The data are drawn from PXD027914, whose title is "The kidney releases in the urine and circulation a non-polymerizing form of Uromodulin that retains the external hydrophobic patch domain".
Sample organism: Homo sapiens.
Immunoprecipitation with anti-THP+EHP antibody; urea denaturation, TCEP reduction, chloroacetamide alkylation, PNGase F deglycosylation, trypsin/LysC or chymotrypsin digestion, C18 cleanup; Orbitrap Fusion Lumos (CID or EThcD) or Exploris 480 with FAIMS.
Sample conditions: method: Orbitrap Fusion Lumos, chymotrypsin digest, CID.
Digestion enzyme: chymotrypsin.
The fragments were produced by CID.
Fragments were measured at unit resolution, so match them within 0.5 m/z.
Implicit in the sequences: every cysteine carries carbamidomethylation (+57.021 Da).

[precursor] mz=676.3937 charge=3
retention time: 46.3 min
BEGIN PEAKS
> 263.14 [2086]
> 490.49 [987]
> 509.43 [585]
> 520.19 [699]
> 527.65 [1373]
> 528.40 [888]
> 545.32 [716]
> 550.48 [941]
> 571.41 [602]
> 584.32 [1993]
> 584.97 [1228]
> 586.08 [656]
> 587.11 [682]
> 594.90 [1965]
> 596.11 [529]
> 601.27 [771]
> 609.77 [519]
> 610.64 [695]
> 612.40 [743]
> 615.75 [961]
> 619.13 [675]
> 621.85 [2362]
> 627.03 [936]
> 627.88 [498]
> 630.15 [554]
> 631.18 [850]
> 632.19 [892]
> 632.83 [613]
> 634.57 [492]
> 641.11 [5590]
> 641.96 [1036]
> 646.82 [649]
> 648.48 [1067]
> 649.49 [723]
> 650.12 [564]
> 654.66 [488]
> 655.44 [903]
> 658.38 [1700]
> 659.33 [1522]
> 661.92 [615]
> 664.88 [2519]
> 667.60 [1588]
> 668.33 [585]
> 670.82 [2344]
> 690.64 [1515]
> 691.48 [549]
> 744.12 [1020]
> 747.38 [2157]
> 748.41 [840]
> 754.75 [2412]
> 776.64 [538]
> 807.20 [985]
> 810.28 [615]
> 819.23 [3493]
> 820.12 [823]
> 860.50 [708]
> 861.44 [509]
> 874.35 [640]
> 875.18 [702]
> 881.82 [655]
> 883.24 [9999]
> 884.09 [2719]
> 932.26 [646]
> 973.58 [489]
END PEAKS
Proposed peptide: IGKNRKEVELIVQEKPF
Estimated confidence: high, 99%
Other possibilities: none
Mods: none | Formula: C92H155N25O26 | Precursor mass error: +0.9 ppm | Share of listed intensity explained: 42% | Backbone bonds with an ion: 8 of 16 | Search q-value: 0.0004 | Protein match: Vascular cell adhesion protein 1 (VCAM1, P19320) | Position in protein: 297-313 | Order not fixed by the main ion series: I1-E7, V8-E9, P16-F17
Annotated peaks:
263.14 y2 +PF
520.19 y4 +EK
648.48 y5 +Q
747.38 y6 +V
860.50 y7 +I
973.58 y8 +L
601.27 y10^2+ +VE
584.32 b10^2+
641.11 b11^2+ +I
690.64 b12^2+ +V
754.75 b13^2+ +Q
819.23 b14^2+ +E
883.24 b15^2+ +K
748.41 y6 iso1